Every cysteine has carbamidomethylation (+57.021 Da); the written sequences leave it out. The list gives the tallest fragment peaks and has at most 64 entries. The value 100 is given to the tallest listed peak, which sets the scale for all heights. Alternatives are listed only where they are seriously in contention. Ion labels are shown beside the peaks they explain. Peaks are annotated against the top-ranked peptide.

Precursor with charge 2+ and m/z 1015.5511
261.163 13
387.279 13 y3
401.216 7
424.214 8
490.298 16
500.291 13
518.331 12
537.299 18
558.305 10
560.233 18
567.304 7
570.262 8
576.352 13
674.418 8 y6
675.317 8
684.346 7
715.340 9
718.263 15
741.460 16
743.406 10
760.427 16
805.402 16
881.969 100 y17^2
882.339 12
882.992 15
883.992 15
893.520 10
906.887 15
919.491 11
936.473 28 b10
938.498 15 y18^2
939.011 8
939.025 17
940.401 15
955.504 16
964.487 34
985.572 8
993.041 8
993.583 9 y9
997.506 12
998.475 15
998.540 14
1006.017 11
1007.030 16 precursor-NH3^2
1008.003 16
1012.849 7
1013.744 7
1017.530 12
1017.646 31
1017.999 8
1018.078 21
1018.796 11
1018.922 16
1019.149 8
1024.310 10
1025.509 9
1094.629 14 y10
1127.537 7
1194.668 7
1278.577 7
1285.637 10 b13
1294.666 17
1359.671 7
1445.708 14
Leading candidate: GPLPEAGQSVTTFAVTSVLR (50%)
Observed mass: 2029.088 Da

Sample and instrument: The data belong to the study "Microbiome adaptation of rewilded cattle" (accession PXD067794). The specimen is from Bos taurus. Recorded for this sample: material: feces; setting: rewilded free-ranging herd, forest and coastal foraging; extract: microbial cell protein, in-gel tryptic digest. Enzyme: trypsin. Instrument for these spectra: timsTOF Pro.